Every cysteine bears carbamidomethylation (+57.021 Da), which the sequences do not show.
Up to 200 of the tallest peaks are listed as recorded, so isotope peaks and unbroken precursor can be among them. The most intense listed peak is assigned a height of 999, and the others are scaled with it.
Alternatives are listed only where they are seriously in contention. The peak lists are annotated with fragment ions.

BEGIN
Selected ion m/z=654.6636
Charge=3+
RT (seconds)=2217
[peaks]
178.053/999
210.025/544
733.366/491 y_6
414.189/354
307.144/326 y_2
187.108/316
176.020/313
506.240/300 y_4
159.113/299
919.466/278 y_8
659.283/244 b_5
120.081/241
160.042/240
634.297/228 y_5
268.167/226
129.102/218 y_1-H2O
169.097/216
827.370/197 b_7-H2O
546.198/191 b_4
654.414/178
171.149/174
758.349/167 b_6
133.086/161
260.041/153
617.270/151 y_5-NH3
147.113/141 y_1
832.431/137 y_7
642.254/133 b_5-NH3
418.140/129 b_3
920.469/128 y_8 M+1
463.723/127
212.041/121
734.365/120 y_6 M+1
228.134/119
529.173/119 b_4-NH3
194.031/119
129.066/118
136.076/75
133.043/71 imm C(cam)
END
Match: QCEQIVSVVSVVQAQCK
Confidence: 0.99
Monoisotopic mass: 1960.9710 Da
Cleavages seen: 11 of 16
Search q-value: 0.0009
Order not shown by the fragments: Q1-E3, S7-V9, A14-Q15

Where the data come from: Species of origin: Macrostomum lignano. Recorded for this sample: strain: DV1; material: adhesive footprints. The sample was digested using trypsin. How were the spectra acquired? On Q Exactive, using HCD.